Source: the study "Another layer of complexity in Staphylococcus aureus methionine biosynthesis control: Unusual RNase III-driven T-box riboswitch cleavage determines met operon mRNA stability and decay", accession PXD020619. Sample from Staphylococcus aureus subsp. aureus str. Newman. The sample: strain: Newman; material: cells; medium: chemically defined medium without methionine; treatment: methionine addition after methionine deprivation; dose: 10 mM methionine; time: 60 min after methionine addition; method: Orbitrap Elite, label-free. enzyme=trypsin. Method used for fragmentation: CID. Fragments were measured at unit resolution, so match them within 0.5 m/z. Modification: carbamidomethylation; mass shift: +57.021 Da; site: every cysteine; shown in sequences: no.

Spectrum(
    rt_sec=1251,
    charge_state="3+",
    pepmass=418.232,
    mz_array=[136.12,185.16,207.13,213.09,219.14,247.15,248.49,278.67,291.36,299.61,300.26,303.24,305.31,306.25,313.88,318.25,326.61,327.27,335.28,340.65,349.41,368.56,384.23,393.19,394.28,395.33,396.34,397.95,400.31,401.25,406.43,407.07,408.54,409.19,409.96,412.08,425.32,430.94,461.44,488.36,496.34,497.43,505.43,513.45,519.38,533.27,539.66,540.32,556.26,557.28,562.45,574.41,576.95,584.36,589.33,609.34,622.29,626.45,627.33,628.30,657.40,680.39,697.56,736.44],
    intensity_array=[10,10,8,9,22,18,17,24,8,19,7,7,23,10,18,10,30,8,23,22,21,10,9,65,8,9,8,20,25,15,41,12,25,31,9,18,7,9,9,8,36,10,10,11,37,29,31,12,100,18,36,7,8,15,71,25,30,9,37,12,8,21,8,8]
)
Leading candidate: KRVEIAYSMR
ID confidence: high, 99%
Mods: none | Molecular formula: C54H93N17O15S | Matched intensity: 33% | Backbone bonds with an ion: 6 of 9 | Observed mass: 1251.674 Da | Residues whose order the peaks leave open: K1-V3, S8-M9
Peak labels: y4 at 556.26; y3 at 393.19; y5 at 627.33; b4-NH3 at 496.34; b9^2+ at 539.66; b6^2+ at 349.41; b5^2+ at 313.88; y4 iso1 at 557.28; y5 iso1 at 628.30; b4 at 513.45; immonium Y at 136.12; b4-NH3 iso1 at 497.43; b5 at 626.45; b7^2+ at 430.94; b3 at 384.23; y3 iso1 at 394.28; b6 at 697.56